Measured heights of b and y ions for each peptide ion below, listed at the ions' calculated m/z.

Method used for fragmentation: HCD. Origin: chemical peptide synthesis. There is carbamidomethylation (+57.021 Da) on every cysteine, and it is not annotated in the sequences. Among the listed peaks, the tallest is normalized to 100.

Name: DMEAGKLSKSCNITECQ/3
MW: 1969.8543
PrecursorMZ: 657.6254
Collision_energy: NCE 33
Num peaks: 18
147.076 100 y1
247.075 33 b2
307.107 41 y2
376.117 29 b3
436.150 1 y3
447.154 6 b4
504.176 4 b5
537.197 2 y4
604.276 2 b11^2
632.271 2 b6
661.297 6 b12^2
717.839 3 b13^2
745.355 6 b7
768.363 3 b14^2
798.379 1 y14^2
832.387 4 b8
832.885 4 b15^2
960.482 1 b9

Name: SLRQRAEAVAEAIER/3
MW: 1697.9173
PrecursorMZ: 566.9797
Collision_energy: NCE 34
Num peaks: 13
175.119 100 y1
321.196 14 b5^2
421.236 43 b7^2
488.283 43 y4
541.807 14 b10^2
606.328 71 b11^2
617.325 29 y5
641.847 71 b12^2
671.857 14 y12^2
688.362 57 y6
698.389 29 b13^2
762.910 43 b14^2
858.468 14 y8

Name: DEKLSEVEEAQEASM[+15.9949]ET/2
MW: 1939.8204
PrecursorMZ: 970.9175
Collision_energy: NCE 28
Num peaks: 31
120.066 7 y1
245.077 11 b2
249.108 29 y2
373.172 31 b3
396.144 97 y3
483.176 96 y4
486.256 82 b4
530.246 9 b9^2
554.213 50 y5
565.764 8 b10^2
573.288 42 b5
629.794 9 b11^2
683.255 40 y6
694.315 26 b12^2
702.330 63 b6
729.833 9 b13^2
801.399 100 b7
811.314 55 y7
846.867 14 b15^2
882.351 41 y8
911.388 32 b16^2
930.441 78 b8
1011.394 14 y9
1059.484 61 b9
1130.521 60 b10
1140.436 19 y10
1239.505 6 y11
1258.580 49 b11
1387.622 33 b12
1458.659 25 b13
1545.692 6 b14

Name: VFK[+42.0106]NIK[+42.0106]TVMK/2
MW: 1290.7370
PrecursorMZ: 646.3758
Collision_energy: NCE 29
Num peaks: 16
147.113 20 y1
247.144 19 b2
278.153 16 y2
377.222 7 y3
417.250 34 b3
478.269 24 y4
523.307 49 y8^2
531.293 10 b4
596.842 54 y9^2
644.377 8 b5
648.375 50 y5
761.459 29 y6
814.482 2 b6
875.502 100 y7
1045.607 79 y8
1192.676 8 y9

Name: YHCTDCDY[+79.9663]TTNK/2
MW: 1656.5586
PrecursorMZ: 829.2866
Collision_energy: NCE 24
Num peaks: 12
147.113 5 y1
301.130 100 b2
362.203 4 y3
461.160 23 b3
677.235 19 b5
706.281 14 y5
747.755 38 y11^2
952.292 17 b7
981.338 16 y7
1096.365 14 y8
1197.413 28 y9
1357.444 79 y10

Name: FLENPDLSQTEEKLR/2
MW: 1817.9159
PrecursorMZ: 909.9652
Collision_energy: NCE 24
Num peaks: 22
175.119 9 y1
261.160 35 b2
288.203 6 y2
390.202 17 b3
416.298 8 y3
504.245 31 b4
545.341 8 y4
658.346 42 y11^2
674.383 8 y5
715.368 54 y12^2
775.431 12 y6
779.889 60 y13^2
829.409 7 b7
836.431 8 y14^2
903.489 14 y7
990.521 37 y8
1103.605 25 y9
1218.632 11 y10
1315.685 100 y11
1429.728 16 y12
1531.728 7 b13
1558.771 12 y13

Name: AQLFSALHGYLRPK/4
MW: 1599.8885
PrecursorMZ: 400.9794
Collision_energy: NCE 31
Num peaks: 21
147.113 6 y1
200.103 37 b2
244.166 11 y2
290.836 5 y7^3
313.187 3 b3
328.531 1 y8^3
367.221 4 y6^2
381.221 11 y10^3
400.267 6 y3
430.244 4 y11^3
435.751 89 y7^2
492.293 19 y8^2
513.351 11 y4
527.811 21 y9^2
571.327 100 y10^2
644.862 48 y11^2
676.414 13 y5
733.436 87 y6
870.494 30 y7
983.578 4 y8
1054.616 2 y9

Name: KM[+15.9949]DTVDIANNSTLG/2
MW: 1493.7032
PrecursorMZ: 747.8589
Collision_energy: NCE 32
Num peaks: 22
189.123 67 y2
276.138 12 b2
290.171 14 y3
391.165 12 b3
410.199 17 b7^2
445.718 19 b8^2
491.246 3 y5
492.212 9 b4
502.740 16 b9^2
559.761 45 b10^2
591.281 50 b5
603.277 25 b11^2
605.289 5 y6
653.801 4 b12^2
676.326 8 y7
706.308 80 b6
819.392 100 b7
890.429 77 b8
1004.472 46 b9
1118.515 12 b10
1205.547 5 b11
1306.594 9 b12